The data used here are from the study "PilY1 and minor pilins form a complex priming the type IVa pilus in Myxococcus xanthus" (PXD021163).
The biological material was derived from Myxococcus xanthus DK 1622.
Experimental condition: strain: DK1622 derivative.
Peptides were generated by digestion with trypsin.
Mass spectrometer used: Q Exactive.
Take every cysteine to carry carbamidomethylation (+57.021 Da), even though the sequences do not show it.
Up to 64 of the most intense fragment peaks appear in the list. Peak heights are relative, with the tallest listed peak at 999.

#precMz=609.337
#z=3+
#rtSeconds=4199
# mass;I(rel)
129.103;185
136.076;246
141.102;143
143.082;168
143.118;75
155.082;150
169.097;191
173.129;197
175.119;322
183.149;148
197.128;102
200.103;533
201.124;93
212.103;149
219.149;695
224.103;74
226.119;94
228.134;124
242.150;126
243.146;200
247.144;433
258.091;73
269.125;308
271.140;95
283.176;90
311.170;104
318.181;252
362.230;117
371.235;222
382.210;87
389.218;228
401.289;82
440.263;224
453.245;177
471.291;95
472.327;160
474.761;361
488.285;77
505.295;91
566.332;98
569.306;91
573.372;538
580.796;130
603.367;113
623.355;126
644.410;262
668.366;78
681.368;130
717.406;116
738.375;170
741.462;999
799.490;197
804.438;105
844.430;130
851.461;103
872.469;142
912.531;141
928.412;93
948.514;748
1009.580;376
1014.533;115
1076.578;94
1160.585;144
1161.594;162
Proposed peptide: FVAAVQNSPGNPATALLR, probability 0.99
Modified residues: none
Formula: C81H132N24O24
Explained intensity: 43%
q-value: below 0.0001
Protein: prolyl oligopeptidase (pep, Q1DAS8)
Explained peaks:
* 175.119 = y1
* 219.149 = a2
* 242.150 = internal VAA
* 247.144 = b2
* 269.125 = internal PGN
* 318.181 = b3
* 362.230 = y7-H2O(2+)
* 371.235 = y7(2+)
* 389.218 = b4
* 401.289 = y3
* 472.327 = y4
* 488.285 = b5
* 505.295 = y10(2+)
* 573.372 = y5
* 644.410 = y6
* 741.462 = y7
* 912.531 = y9
* 1009.580 = y10
Probably mixed in: AAGAPLDTLFSR/2 at m/z 609.83, with b2 143.082, b3 200.103, b4 271.140, y5 623.355, y6 738.375, y7 851.461, y8 948.514, y10 1076.578